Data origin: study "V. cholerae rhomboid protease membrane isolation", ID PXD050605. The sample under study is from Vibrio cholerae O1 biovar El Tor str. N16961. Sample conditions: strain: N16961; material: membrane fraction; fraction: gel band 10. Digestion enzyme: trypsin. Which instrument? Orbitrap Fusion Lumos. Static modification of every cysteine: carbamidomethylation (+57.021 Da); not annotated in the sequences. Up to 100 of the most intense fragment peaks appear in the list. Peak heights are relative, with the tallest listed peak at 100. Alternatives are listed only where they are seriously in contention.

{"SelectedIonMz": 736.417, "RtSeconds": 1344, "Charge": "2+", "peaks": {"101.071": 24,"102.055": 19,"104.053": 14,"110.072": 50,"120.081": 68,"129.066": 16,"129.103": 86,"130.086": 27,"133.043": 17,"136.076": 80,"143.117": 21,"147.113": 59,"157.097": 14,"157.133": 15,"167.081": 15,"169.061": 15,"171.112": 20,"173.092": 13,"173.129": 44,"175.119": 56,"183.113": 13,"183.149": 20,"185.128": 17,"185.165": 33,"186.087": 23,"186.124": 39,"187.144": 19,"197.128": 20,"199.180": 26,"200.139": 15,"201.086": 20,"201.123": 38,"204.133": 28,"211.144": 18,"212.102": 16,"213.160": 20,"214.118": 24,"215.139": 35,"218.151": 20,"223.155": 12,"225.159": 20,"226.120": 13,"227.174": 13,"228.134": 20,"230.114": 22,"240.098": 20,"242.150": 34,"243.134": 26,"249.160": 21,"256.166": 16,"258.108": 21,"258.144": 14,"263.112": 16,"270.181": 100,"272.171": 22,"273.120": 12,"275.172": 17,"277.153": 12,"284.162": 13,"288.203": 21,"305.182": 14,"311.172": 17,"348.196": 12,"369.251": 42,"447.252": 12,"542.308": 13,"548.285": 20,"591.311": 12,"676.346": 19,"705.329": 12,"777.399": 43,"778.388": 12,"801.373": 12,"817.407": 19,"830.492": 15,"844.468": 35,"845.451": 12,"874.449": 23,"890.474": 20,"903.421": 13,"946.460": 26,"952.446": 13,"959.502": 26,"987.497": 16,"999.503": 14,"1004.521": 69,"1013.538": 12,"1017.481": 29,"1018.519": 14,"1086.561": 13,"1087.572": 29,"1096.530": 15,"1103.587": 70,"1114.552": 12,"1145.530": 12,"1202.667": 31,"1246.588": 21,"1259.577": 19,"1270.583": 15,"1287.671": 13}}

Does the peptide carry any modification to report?
No, nothing to report.

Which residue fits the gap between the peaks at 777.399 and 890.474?
Peak-to-peak difference 113.075; matches leucine or isoleucine (L/I), residue mass 113.084.

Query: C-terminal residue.
Lysine, written K.

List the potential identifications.
GVIVVNLTQCLAGK (prob. 0.99)

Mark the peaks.
| m/z | ion |
|---|---|
| 147.113 | y1 |
| 204.133 | y2 |
| 275.172 | y3 |
| 548.285 | y5 |
| 676.346 | y6 |
| 777.399 | y7 |
| 890.474 | y8 |
| 1004.521 | y9 |
| 1103.587 | y10 |
| 1202.667 | y11 |
| 157.097 | b2 |
| 270.181 | b3 |
| 369.251 | b4 |
| 130.086 | y1-NH3 |
| 186.124 | y2-H2O |
| 258.144 | y3-NH3 |
| 987.497 | y9-NH3 |
| 1086.561 | y10-NH3 |
| 129.103 | a2 |
| 242.150 | int LAG |
| 101.071 | Q immonium |
| 133.043 | C(cam) immonium |

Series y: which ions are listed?
y1, y2, y3, y5, y6, y7, y8, y9, y10 and y11.

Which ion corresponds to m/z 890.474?
At m/z 890.474: y8, corresponding to the last 8 residues (LTQCLAGK), charge 1+.